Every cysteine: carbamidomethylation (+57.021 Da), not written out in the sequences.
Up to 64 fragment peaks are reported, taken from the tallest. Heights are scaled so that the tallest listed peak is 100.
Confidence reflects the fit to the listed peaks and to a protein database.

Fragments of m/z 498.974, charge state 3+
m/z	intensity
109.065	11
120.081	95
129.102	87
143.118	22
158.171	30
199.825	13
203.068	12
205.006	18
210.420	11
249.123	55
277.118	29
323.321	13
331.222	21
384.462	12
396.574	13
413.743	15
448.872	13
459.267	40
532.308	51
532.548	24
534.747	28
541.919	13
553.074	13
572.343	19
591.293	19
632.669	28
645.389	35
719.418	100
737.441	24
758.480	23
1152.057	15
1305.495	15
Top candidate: IKPLGPMLLNGLTK 0.60
Measured neutral mass: 1493.900 Da
Assigned peaks: 719.418 b7-H2O, 129.102 y1-H2O, 532.308 y5, 645.389 y6, 737.441 b7, 758.480 y7

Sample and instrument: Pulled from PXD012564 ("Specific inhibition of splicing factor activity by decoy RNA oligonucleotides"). The sample material stems from Homo sapiens. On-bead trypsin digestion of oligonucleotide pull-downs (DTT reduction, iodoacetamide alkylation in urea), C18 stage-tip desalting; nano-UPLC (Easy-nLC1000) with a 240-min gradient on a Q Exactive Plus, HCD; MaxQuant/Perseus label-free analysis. The digestion used trypsin. Fragments with a clear isotope pattern were recalculated as singly charged ions.